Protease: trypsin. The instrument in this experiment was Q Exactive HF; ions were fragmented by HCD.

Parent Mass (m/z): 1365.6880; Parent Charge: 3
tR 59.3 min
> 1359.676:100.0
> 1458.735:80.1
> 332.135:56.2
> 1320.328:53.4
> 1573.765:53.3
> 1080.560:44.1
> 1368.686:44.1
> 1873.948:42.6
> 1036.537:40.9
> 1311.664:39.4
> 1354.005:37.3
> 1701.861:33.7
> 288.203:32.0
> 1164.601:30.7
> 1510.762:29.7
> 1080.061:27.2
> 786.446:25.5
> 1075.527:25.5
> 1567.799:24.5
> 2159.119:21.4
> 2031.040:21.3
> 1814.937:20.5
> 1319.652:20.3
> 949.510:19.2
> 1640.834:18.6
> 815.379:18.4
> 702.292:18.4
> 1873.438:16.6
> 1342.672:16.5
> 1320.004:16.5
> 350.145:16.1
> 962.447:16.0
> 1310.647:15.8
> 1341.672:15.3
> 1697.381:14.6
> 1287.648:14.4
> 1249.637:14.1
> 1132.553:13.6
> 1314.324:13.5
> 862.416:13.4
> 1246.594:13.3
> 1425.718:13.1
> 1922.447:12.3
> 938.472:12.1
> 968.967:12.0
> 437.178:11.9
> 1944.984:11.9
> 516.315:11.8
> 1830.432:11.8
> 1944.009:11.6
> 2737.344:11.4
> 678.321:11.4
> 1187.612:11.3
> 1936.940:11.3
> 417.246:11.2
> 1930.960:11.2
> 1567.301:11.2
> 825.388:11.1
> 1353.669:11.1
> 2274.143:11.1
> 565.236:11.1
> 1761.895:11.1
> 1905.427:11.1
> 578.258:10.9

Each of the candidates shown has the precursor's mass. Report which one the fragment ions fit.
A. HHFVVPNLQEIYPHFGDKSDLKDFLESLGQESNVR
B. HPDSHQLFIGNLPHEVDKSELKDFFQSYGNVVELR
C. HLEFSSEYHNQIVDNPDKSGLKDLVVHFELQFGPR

Final answer: B, HPDSHQLFIGNLPHEVDKSELKDFFQSYGNVVELR.

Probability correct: 0.95
Peak assignments: y2 (288.203), y3 (417.246), y4 (516.315), y7 (786.446), y8 (949.510), y9 (1036.537), y10 (1164.601), y11 (1311.664), y12 (1458.735), y13 (1573.765), y14 (1701.861), y15 (1814.937), y18 (2159.119), y18++ (1080.061), y19 (2274.143), y23++ (1368.686), y26++ (1510.762), y27++ (1567.301), y28++ (1640.834), y29++ (1697.381), y32++ (1873.438), y33++ (1930.960), y33+++ (1287.648), y34+++ (1320.004), b3 (350.145), b4 (437.178), b6 (702.292), b7 (815.379), b8 (962.447), b9 (1075.527), b10 (1132.553), b11 (1246.594), b12 (1359.676), b17 (1936.940), b17++ (968.967), y33-NH3++ (1922.447), b3-H2O (332.135), b12-H2O (1341.672), b23-NH3++ (1310.647), int(PDSHQ) (565.236), int(PHEVD) (578.258), int(PDSHQL) (678.321), y18++ 13C (1080.560), y34+++ 13C (1320.328), b12-H2O 13C (1342.672), y27++ 13C (1567.799), y32++ 13C (1873.948)